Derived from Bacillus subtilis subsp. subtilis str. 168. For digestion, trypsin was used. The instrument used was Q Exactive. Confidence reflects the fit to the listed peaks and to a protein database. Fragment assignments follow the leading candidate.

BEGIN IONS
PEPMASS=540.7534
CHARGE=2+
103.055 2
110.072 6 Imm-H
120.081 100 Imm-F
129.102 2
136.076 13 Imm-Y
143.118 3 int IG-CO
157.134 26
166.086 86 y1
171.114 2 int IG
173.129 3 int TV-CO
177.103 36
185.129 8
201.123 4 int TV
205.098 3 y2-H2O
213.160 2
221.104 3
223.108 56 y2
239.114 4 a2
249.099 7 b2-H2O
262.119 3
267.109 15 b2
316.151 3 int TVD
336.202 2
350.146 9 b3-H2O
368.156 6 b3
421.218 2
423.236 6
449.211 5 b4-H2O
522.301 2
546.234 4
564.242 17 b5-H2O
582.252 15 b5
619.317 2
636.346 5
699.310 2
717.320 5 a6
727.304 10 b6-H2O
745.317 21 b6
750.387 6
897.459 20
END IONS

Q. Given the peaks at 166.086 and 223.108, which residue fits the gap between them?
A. Measured gap 57.022 versus residue mass 57.021: a match to glycine (G).

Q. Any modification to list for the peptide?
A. No, nothing to report.

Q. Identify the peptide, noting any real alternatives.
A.
1) EHTVDYIGF	0.99